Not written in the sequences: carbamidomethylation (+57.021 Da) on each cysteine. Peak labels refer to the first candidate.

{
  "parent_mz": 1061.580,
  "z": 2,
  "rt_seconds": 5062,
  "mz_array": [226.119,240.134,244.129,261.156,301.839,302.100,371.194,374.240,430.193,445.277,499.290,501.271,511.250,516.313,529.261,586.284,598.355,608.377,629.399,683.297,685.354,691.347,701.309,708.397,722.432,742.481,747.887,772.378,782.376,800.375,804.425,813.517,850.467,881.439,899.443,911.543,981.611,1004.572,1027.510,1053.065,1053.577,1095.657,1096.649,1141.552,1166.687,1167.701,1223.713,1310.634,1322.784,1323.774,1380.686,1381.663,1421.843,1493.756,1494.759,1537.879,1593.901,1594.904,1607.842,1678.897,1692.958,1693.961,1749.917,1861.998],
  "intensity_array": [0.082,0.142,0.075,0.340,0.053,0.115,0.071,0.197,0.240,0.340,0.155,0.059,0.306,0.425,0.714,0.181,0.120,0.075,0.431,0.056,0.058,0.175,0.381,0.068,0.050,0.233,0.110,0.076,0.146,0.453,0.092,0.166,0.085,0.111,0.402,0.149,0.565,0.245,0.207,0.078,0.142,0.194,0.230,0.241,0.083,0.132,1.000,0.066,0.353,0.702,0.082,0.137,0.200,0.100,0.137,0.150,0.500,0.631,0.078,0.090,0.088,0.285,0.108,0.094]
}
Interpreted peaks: y2 at 261.156, y3 at 374.240, y4 at 445.277, y5 at 516.313, y6 at 629.399, y7 at 742.481, y8 at 813.517, y10 at 981.611, y11 at 1095.657, y12 at 1166.687, y13 at 1223.713, y14 at 1322.784, y15 at 1421.843, y17 at 1593.901, y18 at 1692.958, b3 at 302.100, b4 at 430.193, b5 at 529.261, b6 at 586.284, b7 at 701.309, b8 at 800.375, b9 at 899.443, b11 at 1027.510, b12 at 1141.552, b15 at 1380.686, b16 at 1493.756, b20 at 1861.998, y2-NH3 at 244.129, y5-NH3 at 499.290, b5-H2O at 511.250, b7-H2O at 683.297, b8-H2O at 782.376, b9-H2O at 881.439, a5 at 501.271, precursor-NH3 2+ at 1053.065, internal-PAA at 240.134, internal-VGDV at 371.194, b16 isotope at 1494.759, y17 isotope at 1594.904
Likeliest peptide: DGEKVGDVVGANPAAILAALNK (prob. 99%)
Modifications: none
Chemical formula: C92H156N26O31
Calculated monoisotopic mass: 2121.1430 Da
Cleavages seen: 17 of 21
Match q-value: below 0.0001
Source protein: Thioredoxin domain-containing protein (SMACR_04684, A0A8S8ZNI7)
Position in protein: 121-142
Protein's organism: Sordaria macrospora
Observed mass: 2121.145 Da
Residues whose order the peaks leave open: D1-E3, P13-A14, N21-K22

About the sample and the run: Species of origin: Sordaria macrospora. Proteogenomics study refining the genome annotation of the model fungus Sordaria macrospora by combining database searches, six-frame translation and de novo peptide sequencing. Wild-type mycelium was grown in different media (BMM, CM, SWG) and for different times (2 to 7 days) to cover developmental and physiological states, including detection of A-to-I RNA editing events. Recorded for this sample: strain: R19027 (wild type); genotype: wild type; genome: PRJNA391581; material: mycelium; time: 7 days; medium: BMM liquid medium; method: trypsin digestion, pH 8. Enzyme used for proteolysis: trypsin.